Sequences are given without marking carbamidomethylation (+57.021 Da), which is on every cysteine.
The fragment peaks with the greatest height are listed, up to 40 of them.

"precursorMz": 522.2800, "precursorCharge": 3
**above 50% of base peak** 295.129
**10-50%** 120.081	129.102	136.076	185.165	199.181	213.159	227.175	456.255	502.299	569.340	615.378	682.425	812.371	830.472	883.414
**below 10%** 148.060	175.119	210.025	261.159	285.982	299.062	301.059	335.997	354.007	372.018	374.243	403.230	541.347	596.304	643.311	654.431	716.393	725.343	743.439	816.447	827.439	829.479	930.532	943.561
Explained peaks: 596.304 [y5+], 725.343 [y6+], 812.371 [y7+], 883.414 [y8+], 456.255 [b4+], 569.340 [b5+], 682.425 [b6+], 129.102 [y1-H2O+], 541.347 [a5+], 654.431 [a6+], 120.081 [F immonium]
Rank 1: RGLELIASENFTSK (probable, 90%)
Mods: none
Calculated monoisotopic mass: 1563.8257 Da
Precursor mass error: -4.8 ppm
Intensity explained: 28%
Backbone bonds with an ion: 6 of 13
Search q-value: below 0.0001
Taxon: Caenorhabditis elegans
Neutral mass: 1563.818 Da
Order not shown by the fragments: R1-E4, N10-K14

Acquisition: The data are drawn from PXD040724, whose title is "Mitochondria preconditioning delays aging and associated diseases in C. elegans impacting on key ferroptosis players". Derived from Caenorhabditis elegans. Digestion enzyme: trypsin. Run on Q Exactive.